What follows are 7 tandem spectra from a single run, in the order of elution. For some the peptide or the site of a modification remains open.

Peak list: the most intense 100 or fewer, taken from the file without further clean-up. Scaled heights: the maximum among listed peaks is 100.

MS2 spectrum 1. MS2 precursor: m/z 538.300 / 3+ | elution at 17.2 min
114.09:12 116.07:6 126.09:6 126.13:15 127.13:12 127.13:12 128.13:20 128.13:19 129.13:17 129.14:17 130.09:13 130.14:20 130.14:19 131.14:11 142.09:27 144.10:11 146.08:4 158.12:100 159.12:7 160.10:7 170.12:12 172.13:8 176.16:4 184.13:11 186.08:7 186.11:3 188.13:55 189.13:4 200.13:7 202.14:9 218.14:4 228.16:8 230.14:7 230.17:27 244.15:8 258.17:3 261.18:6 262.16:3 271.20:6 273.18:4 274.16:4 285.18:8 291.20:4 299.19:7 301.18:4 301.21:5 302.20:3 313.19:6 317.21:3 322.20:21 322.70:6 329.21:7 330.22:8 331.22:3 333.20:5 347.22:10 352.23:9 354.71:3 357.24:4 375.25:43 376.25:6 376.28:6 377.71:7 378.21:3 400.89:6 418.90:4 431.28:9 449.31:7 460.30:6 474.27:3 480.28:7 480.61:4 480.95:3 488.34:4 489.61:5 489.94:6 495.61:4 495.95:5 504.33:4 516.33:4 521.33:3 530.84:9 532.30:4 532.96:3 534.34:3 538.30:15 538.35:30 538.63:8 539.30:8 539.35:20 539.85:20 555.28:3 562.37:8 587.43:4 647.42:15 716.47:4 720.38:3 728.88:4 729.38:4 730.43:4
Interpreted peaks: none made
Best hit: no confident match

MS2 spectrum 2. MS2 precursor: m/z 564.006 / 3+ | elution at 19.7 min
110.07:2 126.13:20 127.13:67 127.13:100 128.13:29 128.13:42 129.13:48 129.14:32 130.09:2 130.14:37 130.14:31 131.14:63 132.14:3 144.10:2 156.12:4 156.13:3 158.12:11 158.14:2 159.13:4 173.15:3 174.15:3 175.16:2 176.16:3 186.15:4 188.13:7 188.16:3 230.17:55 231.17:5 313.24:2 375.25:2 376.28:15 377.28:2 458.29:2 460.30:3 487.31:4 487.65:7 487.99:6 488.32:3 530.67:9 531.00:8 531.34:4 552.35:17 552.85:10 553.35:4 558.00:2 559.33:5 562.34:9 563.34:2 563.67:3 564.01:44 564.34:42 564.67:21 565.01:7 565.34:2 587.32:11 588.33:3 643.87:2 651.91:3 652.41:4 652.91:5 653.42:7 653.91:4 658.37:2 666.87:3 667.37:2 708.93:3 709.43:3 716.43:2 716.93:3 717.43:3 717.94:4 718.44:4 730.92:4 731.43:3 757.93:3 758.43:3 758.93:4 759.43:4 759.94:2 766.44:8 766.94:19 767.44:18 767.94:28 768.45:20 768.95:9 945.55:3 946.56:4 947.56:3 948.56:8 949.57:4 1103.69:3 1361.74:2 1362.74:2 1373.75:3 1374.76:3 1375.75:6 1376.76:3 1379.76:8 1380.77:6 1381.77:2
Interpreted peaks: y1 +K[+229.1629] = 376.28 | y3 +GE = 562.34 | y4++ +K[+229.1629] = 460.30 | y6 +PS = 1103.69 | y6++ = 552.35 | b2 +[+229.1629]-EK[+100.0160] = 587.32 | y2-H2O = 487.31 | a2 = 559.33 | precursor-H2O+++ = 558.00 | precursor+++ = 564.01 | whole tag = 230.17 | tag reporter = 126.13 | tag reporter = 127.13 | tag reporter = 127.13 | tag reporter = 128.13 | tag reporter = 128.13 | tag reporter = 129.13 | tag reporter = 129.14 | tag reporter = 130.14 | tag reporter = 130.14 | tag reporter = 131.14 | tag reporter isotope = 132.14 | whole tag isotope = 231.17 | y1 isotope = 377.28 | y6++ isotope = 552.85 | y6++ 2nd isotope = 553.35 | precursor+++ isotope = 564.34 | precursor+++ 2nd isotope = 564.67 | precursor+++ 3rd isotope = 565.01 | b2 isotope = 588.33
Best hit: [+229.1629]-EK[+100.0160]PSK[+229.1629]GEK[+229.1629] (90%)
Species: Mus musculus; Residues the ladder does not order: E1-K2, P3-S4, G6-E7

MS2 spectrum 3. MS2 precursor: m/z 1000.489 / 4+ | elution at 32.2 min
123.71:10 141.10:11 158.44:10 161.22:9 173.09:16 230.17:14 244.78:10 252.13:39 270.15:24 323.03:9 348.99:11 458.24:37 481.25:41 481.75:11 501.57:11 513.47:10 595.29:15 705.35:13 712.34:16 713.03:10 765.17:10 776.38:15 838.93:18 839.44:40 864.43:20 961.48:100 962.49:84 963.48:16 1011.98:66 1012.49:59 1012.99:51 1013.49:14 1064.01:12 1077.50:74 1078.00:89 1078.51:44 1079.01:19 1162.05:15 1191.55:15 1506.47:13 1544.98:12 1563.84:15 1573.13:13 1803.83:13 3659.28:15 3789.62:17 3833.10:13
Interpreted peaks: y4 = 458.24 | y5 +H = 595.29 | y8 +PTA = 864.43 | y9 +P = 961.48 | y9++ = 481.25 | b5 = 705.35 | b6 +A = 776.38 | b10 = 1191.55 | b12++ +K[+229.1629]Q[+0.9840] = 839.44 | b15++ +C[+57.0215]GQ = 1011.98 | b16++ +M = 1077.50 | internal AT = 173.09 | internal PAT-H2O = 252.13 | internal PAT = 270.15 | whole tag = 230.17 | y9++ isotope = 481.75 | y9 isotope = 962.49 | b15++ isotope = 1012.49 | b15++ 2nd isotope = 1012.99 | b15++ 3rd isotope = 1013.49 | b16++ isotope = 1078.00 | b16++ 2nd isotope = 1078.51 | b16++ 3rd isotope = 1079.01
Best hit: [+229.1629]-GGMTEAAQTDK[+229.1629]Q[+0.9840]C[+57.0215]GQMPATATTAAAQPPTAHGPER isolated at M+1 (75%) / [+229.1629]-GGMTEAAQTDK[+229.1629]QC[+57.0215]GQ[+0.9840]MPATATTAAAQPPTAHGPER isolated at M+1 (15%)
Species: Mus musculus

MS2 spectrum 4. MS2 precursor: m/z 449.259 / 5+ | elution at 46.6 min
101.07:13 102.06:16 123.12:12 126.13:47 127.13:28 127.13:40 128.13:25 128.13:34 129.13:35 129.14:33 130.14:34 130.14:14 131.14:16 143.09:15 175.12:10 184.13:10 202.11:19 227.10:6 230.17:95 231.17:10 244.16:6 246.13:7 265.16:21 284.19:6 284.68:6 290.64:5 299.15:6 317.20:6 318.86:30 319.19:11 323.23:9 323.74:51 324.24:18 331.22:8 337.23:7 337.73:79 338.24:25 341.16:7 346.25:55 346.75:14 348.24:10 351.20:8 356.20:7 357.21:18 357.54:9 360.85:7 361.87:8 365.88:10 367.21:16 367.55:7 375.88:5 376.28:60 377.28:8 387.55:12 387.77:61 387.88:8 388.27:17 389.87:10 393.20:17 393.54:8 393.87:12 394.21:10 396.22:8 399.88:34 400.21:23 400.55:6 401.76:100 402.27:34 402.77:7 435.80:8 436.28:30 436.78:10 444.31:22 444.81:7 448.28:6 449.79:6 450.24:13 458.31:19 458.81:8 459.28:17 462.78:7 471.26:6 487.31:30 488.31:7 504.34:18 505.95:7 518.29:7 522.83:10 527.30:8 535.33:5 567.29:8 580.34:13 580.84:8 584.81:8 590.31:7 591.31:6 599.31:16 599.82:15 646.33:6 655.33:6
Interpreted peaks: y1 +K[+229.1629] = 376.28 | y2 +Q = 504.34 | b1 +[+229.1629]-S = 317.20 | b2++ +K[+229.1629] = 337.73 | b3++ +Q = 401.76 | b4++ +L = 458.31 | b5++ +E = 522.83 | b6++ +D = 580.34 | y2-NH3 = 487.31 | y2-NH3++ = 244.16 | immonium Q = 101.07 | immonium E = 102.06 | whole tag = 230.17 | tag reporter = 126.13 | tag reporter = 127.13 | tag reporter = 127.13 | tag reporter = 128.13 | tag reporter = 128.13 | tag reporter = 129.13 | tag reporter = 129.14 | tag reporter = 130.14 | tag reporter = 130.14 | tag reporter = 131.14 | whole tag isotope = 231.17 | b2++ isotope = 338.24 | y1 isotope = 377.28 | b3++ isotope = 402.27 | b3++ 2nd isotope = 402.77 | b4++ isotope = 458.81 | y2-NH3 isotope = 488.31 | b6++ isotope = 580.84
Best hit: [+229.1629]-SK[+229.1629]QLEDELVSLQK[+229.1629] + a calcium ion in place of two protons (+37.947 Da) (site open) (90%)
Species: Mus musculus

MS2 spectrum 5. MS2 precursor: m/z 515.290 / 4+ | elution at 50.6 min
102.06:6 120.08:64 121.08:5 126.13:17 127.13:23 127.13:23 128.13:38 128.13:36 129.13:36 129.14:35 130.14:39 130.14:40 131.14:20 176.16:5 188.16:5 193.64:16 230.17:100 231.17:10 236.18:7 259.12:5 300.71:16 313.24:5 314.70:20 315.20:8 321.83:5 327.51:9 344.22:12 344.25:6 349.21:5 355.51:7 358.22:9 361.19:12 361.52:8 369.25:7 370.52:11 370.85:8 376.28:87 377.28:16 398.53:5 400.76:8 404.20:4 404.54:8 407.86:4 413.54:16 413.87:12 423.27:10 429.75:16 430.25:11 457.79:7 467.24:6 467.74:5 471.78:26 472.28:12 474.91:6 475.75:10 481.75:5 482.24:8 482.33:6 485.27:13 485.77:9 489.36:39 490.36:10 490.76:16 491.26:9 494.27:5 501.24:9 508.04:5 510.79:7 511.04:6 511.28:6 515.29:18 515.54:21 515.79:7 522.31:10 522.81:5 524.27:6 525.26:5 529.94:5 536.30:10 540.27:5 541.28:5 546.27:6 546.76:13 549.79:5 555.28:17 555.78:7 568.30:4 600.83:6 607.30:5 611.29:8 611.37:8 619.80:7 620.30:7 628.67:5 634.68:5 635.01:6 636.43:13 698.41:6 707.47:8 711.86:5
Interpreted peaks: y1 +K[+229.1629] = 376.28 | y2 +L = 489.36 | y3 +F = 636.43 | y4 +A = 707.47 | y6++ +E[+37.9469]I = 494.27 | b1++ +[+229.1629]-R = 193.64 | b3++ +IE = 314.70 | b4++ +S = 358.22 | b6++ +LN = 471.78 | b7++ +E = 536.30 | b8++ +E[+37.9469] = 619.80 | b10++ +IA = 711.86 | y6-H2O++ = 485.27 | y7-H2O++ = 549.79 | y8-NH3++ = 607.30 | b2-NH3 = 482.33 | b3-NH3 = 611.37 | b4-NH3 = 698.41 | b4-H2O++ = 349.21 | b8-NH3++ = 611.29 | precursor-H2O++++ = 510.79 | precursor-NH3++++ = 511.04 | precursor++++ = 515.29 | immonium E = 102.06 | immonium F = 120.08 | whole tag = 230.17 | tag reporter = 126.13 | tag reporter = 127.13 | tag reporter = 127.13 | tag reporter = 128.13 | tag reporter = 128.13 | tag reporter = 129.13 | tag reporter = 129.14 | tag reporter = 130.14 | tag reporter = 130.14 | tag reporter = 131.14 | immonium F isotope = 121.08 | whole tag isotope = 231.17 | b3++ isotope = 315.20 | y1 isotope = 377.28 | b6++ isotope = 472.28 | y6-H2O++ isotope = 485.77 | y2 isotope = 490.36 | precursor-NH3++++ isotope = 511.28 | precursor++++ isotope = 515.54 | precursor++++ 2nd isotope = 515.79 | b8++ isotope = 620.30
Best hit: [+229.1629]-RIESLNEEIAFLK[+229.1629] + a calcium ion in place of two protons (+37.947 Da) (site open) (90%)
Species: Mus musculus

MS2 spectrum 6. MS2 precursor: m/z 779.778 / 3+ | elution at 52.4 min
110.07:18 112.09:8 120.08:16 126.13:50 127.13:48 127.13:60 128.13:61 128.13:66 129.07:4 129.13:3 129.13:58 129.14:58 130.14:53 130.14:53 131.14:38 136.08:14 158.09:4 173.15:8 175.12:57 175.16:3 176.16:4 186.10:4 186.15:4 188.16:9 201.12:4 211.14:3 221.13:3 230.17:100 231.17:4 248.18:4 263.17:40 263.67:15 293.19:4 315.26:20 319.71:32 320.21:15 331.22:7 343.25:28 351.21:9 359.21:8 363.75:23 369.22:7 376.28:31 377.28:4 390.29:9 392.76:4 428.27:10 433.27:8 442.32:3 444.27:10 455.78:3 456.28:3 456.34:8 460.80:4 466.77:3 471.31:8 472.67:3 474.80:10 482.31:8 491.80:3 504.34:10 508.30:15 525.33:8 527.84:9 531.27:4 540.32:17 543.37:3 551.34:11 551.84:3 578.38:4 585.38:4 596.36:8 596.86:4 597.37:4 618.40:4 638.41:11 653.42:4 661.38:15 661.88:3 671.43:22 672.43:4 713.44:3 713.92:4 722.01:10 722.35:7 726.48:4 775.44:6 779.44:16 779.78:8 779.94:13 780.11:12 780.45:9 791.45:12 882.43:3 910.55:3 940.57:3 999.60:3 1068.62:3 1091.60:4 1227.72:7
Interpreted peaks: y1 +R = 175.12 | y2 +R = 331.22 | y3 +P = 428.27 | y4 +P = 525.33 | y4++ = 263.17 | y5 +I = 638.41 | y5++ = 319.71 | b1 +[+229.1629]-I = 343.25 | b2 +L = 456.34 | b3 +S = 543.37 | b4 +Q = 671.43 | b8 = 999.60 | b10 +VE = 1227.72 | y1-NH3 = 158.09 | y4-NH3 = 508.30 | y9-H2O = 1091.60 | b4-H2O = 653.42 | b7-H2O = 910.55 | a1 = 315.26 | precursor+++ = 779.44 | internal PPR = 351.21 | immonium R-NH3 = 112.09 | whole tag = 230.17 | tag reporter = 126.13 | tag reporter = 127.13 | tag reporter = 127.13 | tag reporter = 128.13 | tag reporter = 128.13 | tag reporter = 129.13 | tag reporter = 129.13 | tag reporter = 129.14 | tag reporter = 130.14 | tag reporter = 130.14 | tag reporter = 131.14 | whole tag isotope = 231.17 | y4++ isotope = 263.67 | y5++ isotope = 320.21 | b4 isotope = 672.43 | precursor+++ isotope = 779.78 | precursor+++ 2nd isotope = 780.11 | precursor+++ 3rd isotope = 780.45
Best hit: [+229.1629]-ILSQLGSAVELNEDIPPRR isolated at M+1 (99%)
Species: Mus musculus; Residues the ladder does not order: L5-A8, V9-E10, L11-D14

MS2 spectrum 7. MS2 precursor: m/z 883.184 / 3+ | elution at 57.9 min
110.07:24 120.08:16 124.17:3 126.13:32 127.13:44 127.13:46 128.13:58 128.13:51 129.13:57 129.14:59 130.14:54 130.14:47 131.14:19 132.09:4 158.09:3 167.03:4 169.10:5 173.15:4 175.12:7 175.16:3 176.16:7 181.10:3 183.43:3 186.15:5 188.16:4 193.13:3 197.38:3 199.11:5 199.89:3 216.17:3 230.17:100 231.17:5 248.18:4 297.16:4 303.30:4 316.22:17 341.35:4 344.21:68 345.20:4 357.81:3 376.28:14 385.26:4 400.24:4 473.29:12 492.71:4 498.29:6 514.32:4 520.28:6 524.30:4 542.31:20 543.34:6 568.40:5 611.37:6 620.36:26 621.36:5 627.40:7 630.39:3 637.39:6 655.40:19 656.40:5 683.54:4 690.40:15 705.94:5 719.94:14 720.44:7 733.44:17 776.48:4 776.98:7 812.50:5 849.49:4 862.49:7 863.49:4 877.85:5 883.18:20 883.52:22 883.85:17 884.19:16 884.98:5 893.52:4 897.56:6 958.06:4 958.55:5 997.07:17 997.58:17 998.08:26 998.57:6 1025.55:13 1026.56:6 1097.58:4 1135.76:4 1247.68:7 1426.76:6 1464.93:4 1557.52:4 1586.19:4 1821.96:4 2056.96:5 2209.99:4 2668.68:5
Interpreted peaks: y1 +K[+229.1629] = 376.28 | y2 +D[-18.0106] = 473.29 | y3 +F = 620.36 | y4 +I = 733.44 | y5 +E = 862.49 | y6 +Y = 1025.55 | y13++ = 997.07 | b1 +[+229.1629]-N = 344.21 | b3 +PT = 542.31 | b4 +I = 655.40 | b9++ = 719.94 | b10++ +L = 776.48 | b12++ +AY = 893.52 | b13++ +E = 958.06 | b3-H2O = 524.30 | b4-H2O = 637.39 | a1 = 316.22 | a3 = 514.32 | a4 = 627.40 | precursor+++ = 883.18 | internal PT-H2O = 181.10 | internal PT = 199.11 | internal PLK[+229.1629] = 568.40 | internal PLK[+229.1629]SEL = 897.56 | immonium F = 120.08 | whole tag = 230.17 | tag reporter = 126.13 | tag reporter = 127.13 | tag reporter = 127.13 | tag reporter = 128.13 | tag reporter = 128.13 | tag reporter = 129.13 | tag reporter = 129.14 | tag reporter = 130.14 | tag reporter = 130.14 | tag reporter = 131.14 | whole tag isotope = 231.17 | y3 isotope = 621.36 | b4 isotope = 656.40 | b9++ isotope = 720.44 | b10++ isotope = 776.98 | y5 isotope = 863.49 | precursor+++ isotope = 883.52 | precursor+++ 2nd isotope = 883.85 | precursor+++ 3rd isotope = 884.19 | y13++ isotope = 997.58 | y13++ 2nd isotope = 998.08 | y6 isotope = 1026.56
Best hit: [+229.1629]-NPTIPLK[+229.1629]SELAYEIFD[-18.0106]K[+229.1629] (90%)
Species: Mus musculus; Residues the ladder does not order: P2-T3, P5-E9

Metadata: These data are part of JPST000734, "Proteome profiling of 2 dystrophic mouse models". Organism of origin: Mus musculus. The sample: strain: C57BL/6 background; material: tibialis anterior muscle; health: mixed: healthy and Duchenne muscular dystrophy models; time: 16 weeks of age; multiplexed genotypes: wild type, mdx, mdx52 (3 mice each); fraction: IEF fraction 71. Digest: trypsin. Recorded with HCD fragmentation (instrument: Q Exactive).